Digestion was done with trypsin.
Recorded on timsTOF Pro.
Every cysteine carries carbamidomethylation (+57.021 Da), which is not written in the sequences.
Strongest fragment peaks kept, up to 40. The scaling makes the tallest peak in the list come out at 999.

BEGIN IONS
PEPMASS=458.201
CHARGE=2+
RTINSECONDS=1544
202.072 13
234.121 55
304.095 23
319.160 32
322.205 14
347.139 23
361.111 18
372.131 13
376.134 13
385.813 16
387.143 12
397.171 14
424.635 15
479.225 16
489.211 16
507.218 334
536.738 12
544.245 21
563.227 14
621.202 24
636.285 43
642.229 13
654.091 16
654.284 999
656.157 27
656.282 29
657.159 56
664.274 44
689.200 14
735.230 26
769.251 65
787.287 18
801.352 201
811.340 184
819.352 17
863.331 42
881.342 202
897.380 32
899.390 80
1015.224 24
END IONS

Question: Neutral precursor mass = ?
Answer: 914.387 Da [(m/z − 1.00728) × 2].

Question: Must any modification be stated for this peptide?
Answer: No.

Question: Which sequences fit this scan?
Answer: NFFGMGDK [0.95]

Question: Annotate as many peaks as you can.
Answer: 234.121 [a2] | 304.095 [internal MGD] | 319.160 [y3] | 489.211 [y5-H2O] | 507.218 [y5] | 636.285 [y6-H2O] | 654.284 [y6] | 801.352 [y7]

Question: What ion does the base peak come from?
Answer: Identity of m/z 654.284: y6 - the last 6 residues (FGMGDK), charge 1+.

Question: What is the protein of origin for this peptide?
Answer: Uncharacterized protein (PDIGIT_LOCUS9452, A0A9W4UIK0), residues 594 to 601.